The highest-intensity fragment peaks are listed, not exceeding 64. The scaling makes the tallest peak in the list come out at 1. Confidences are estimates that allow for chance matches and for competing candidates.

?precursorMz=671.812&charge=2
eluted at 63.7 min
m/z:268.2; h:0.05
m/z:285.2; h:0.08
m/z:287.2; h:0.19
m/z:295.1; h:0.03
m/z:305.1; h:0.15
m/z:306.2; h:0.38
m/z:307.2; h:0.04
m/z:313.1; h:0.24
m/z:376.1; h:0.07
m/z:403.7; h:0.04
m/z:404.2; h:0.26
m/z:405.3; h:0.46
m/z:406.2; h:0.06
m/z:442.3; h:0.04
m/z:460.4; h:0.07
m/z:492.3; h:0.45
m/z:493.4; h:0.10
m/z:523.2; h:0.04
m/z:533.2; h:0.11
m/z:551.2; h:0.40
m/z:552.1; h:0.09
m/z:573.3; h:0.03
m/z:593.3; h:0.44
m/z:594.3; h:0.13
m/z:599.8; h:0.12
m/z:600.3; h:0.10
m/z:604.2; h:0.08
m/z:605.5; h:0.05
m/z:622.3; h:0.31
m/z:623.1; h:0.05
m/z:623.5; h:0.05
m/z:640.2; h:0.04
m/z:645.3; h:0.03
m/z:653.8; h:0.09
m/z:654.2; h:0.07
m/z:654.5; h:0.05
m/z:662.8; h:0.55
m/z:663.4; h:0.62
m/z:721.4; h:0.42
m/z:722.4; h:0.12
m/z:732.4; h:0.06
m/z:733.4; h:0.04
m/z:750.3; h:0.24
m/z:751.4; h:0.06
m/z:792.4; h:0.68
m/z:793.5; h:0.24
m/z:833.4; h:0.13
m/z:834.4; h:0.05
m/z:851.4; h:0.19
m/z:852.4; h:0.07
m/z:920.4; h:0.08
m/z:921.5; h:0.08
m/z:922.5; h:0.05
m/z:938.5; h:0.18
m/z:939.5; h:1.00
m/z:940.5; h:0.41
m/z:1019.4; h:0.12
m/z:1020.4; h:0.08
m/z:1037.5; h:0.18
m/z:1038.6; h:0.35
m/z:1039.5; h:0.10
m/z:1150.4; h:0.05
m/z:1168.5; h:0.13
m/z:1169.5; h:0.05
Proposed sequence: GSC[Carbamidomethyl]VFAQTSVMR
How sure: firm, 99%
Modified residues: carbamidomethylation on C3; Bond coverage: 10 of 11; Protein match: EF-hand domain-containing protein (AB1Y20_013672, A0AB34IHZ3); Taxon: Prymnesium parvum
Ion assignments:
287.2: b3-H2O
305.1: b3
306.2: y2
376.1: a4
404.2: b4
405.3: y3
406.2: y3 M+1
492.3: y4
493.4: y4 M+1
523.2: a5
533.2: b5-H2O
551.2: b5
552.1: b5 M+1
593.3: y5
594.3: y5 M+1
599.8: y10 2+
604.2: b6-H2O
622.3: b6
623.1: b6 M+1
662.8: parent-H2O 2+
721.4: y6
722.4: y6 M+1
732.4: b7-H2O
750.3: b7
751.4: b7 M+1
792.4: y7
793.5: y7 M+1
833.4: b8-H2O
851.4: b8
852.4: b8 M+1
920.4: b9-H2O
921.5: y8-H2O or b9-NH3
938.5: b9
939.5: y8
940.5: y8 M+1
1019.4: b10-H2O
1037.5: b10
1038.6: y9
1039.5: y9 M+1
1150.4: b11-H2O
1168.5: b11
1169.5: b11 M+1

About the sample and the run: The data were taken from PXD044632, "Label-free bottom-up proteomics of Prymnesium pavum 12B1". The sample under study is from Prymnesium parvum. Conditions of this sample: strain: 12B1; material: lyophilized cell pellet; extract: tryptic peptides (urea/SDS lysate). The digestion used trypsin. The mass spectrometer used was Orbitrap Fusion, with CID as the fragmentation method. The fragment scans are low resolution (about ±0.5 m/z).